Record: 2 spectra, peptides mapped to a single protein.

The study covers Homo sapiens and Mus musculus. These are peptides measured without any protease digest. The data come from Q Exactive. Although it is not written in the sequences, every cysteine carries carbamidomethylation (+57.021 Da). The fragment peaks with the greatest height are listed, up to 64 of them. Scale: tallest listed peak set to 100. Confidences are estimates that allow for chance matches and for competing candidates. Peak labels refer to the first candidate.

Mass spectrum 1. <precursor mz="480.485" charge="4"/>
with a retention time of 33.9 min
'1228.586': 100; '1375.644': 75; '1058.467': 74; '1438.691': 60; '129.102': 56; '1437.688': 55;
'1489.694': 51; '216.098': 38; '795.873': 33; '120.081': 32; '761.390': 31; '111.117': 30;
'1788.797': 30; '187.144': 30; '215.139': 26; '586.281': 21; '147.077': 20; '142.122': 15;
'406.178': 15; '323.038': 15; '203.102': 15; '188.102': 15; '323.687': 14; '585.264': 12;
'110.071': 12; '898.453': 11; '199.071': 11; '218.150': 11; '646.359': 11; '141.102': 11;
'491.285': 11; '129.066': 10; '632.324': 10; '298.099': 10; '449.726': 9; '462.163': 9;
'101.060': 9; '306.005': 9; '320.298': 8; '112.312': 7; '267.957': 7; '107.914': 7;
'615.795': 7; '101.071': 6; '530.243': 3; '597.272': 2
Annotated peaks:
m/z 101.071: immonium Q
m/z 110.071: immonium H
m/z 120.081: immonium F
m/z 129.066: y_1-H2O+
m/z 147.077: y_1+
m/z 187.144: a_2+
m/z 188.102: TN-CO internal
m/z 215.139: b_2+
m/z 216.098: TN internal
m/z 298.099: CH internal
m/z 323.687: y_6++
m/z 449.726: y_8++
m/z 586.281: y_10++
m/z 646.359: y_6+
m/z 761.390: y_7+
m/z 795.873: y_14++
m/z 898.453: y_8+
m/z 1058.467: y_9+
m/z 1228.586: y_11+
m/z 1375.644: y_12+
m/z 1489.694: y_13+
m/z 1788.797: y_16-NH3+
Assignment: ITNTNFGICHDAGRSKQ
Estimated probability: 0.99

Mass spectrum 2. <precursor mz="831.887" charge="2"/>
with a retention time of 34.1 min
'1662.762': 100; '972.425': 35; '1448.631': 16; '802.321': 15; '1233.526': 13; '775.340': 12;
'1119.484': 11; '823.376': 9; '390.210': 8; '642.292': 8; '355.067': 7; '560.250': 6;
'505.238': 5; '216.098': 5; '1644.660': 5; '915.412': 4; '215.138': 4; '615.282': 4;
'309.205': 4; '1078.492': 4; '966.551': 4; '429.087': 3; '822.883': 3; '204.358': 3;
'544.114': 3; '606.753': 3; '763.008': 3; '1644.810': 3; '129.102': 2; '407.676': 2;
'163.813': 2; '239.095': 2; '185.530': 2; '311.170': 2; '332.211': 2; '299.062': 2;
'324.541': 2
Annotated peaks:
m/z 215.138: b_2+
m/z 216.098: TN internal
m/z 311.170: b_3-H2O+
m/z 390.210: y_4+
m/z 505.238: y_5+
m/z 560.250: y_10++
m/z 642.292: y_6+
m/z 775.340: y_14++
m/z 802.321: y_7+
m/z 822.883: p-H2O++
m/z 823.376: p-NH3++
m/z 915.412: y_8+
m/z 972.425: y_9+
m/z 1119.484: y_10+
m/z 1233.526: y_11+
m/z 1448.631: y_13+
m/z 1662.762: p+
Assignment: ITNTNFGICHDAGRS
Estimated probability: 0.99

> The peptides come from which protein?
Colipase (CLPS, P04118, Homo sapiens).

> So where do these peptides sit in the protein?
ITNTNFGICHDAGRS (96-110), ITNTNFGICHDAGRSKQ (96-112).

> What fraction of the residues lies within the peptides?
The sequence coverage is 17 of 112 residues, equal to 15%.